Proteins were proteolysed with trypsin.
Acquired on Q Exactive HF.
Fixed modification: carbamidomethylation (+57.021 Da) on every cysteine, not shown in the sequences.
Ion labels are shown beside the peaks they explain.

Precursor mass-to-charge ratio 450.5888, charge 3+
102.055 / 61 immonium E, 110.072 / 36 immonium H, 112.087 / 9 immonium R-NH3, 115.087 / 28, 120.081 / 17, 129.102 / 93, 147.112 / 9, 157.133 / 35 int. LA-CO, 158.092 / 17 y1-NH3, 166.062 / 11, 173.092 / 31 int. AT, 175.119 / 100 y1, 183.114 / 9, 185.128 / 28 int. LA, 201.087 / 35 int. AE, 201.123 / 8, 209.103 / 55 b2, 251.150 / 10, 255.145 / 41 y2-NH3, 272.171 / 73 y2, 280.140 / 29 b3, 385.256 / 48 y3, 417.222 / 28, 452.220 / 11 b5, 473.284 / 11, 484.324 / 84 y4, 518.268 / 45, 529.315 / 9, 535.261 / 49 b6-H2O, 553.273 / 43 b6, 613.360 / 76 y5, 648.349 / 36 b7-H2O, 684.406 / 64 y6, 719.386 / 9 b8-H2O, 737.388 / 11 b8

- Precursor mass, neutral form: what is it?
  1348.745 Da, found by subtracting 1.00728 from the m/z and multiplying the difference by 3.

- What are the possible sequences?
  AHATATLAEVLPR
Match confidence: 99%

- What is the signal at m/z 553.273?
  The annotation at m/z 553.273 is b6, which stands for the first 6 residues (AHATAT), charge 1+.